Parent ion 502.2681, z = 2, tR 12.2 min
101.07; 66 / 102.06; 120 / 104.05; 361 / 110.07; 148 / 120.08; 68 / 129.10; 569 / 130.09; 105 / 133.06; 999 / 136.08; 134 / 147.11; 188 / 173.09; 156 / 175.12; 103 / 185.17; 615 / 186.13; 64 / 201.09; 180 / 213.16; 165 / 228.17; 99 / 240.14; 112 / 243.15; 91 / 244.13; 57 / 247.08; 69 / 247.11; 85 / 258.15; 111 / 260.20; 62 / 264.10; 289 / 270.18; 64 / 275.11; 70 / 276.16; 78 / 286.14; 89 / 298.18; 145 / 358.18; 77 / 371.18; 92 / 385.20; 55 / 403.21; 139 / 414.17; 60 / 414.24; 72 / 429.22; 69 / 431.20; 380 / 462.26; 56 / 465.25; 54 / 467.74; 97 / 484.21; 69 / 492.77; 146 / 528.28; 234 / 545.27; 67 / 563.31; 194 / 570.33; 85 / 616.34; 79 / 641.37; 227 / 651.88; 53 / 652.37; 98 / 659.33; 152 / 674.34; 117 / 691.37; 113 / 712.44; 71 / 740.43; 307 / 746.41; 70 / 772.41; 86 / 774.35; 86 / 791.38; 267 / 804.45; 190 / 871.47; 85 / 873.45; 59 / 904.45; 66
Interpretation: VINKDAVMN
Reliability: very high
Theoretical neutral mass: 1002.5168 Da
Precursor error: +4.8 ppm
Explained intensity: 42%
Backbone bonds with an ion: 6 of 8
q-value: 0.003
Protein match: Valine--tRNA ligase (valS, A0A1M6FKP0)
Neutral mass: 1002.522 Da
Fragment annotation: 104.05: imm(M), 133.06: y1+, 185.17: a2+, 213.16: b2+, 247.08: y2-NH3+, 264.10: y2+, 286.14: int DAV, 414.24: int KDAV, 570.33: b5+, 641.37: b6+, 659.33: y6-H2O+, 712.44: a7+, 740.43: b7+, 774.35: y7-NH3+, 791.38: y7+, 871.47: b8+, 904.45: y8+

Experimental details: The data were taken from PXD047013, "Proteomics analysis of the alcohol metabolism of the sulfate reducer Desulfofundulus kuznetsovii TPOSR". The biological material was derived from Desulfofundulus sp. TPOSR. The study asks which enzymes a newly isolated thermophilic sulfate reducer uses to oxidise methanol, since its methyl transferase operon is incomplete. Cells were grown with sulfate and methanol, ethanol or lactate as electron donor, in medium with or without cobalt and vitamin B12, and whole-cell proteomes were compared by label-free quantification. Sample details: strain: TPOSR (DSM 110707); genome: GCF_011393055.1; material: cells; time: mid-exponential phase. The protease used was trypsin. Spectra from Orbitrap Exploris 480, fragmentation method HCD.